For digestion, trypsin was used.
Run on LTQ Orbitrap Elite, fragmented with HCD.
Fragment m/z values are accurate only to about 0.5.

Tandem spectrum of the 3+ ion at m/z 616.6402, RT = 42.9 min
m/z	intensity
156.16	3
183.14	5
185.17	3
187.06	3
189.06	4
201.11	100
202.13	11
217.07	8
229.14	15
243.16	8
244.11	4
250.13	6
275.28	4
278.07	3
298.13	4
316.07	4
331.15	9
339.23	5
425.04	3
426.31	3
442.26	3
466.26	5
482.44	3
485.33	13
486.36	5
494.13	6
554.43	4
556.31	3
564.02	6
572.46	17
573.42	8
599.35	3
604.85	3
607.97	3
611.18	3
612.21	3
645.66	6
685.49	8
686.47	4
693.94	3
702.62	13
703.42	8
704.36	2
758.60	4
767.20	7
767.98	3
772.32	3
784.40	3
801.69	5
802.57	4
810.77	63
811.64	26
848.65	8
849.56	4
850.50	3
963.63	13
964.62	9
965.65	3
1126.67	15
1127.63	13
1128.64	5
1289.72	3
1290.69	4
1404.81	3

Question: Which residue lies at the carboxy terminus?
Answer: The residue is lysine (K).

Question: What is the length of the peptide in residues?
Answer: Residues: 15.

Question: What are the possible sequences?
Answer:
1. DLSENYYDYISPLKK	confident

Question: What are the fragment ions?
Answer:
201.11	a2
229.14	b2
275.28	y2
298.13	b3-H2O
482.44	y8++
485.33	y4
486.36	y4 iso1
554.43	y5-H2O
564.02	y9++
572.46	y5
573.42	y5 iso1
685.49	y6
686.47	y6 iso1
702.62	y11++
810.77	y13++
848.65	y7
849.56	y7 iso1
963.63	y8
964.62	y8 iso1
1126.67	y9
1127.63	y9 iso1
1289.72	y10

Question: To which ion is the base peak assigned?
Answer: m/z 201.11 is assigned as a2, that is, the first 2 residues (DL), charge 1+, minus CO.

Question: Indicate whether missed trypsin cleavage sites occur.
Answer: Cleavage did not occur after K14; the total is 1.

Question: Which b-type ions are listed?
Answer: b2.

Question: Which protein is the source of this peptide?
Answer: Chorismate lyase (Ccel_3260, B8I0Z3, Ruminiclostridium cellulolyticum), residues 60 to 74.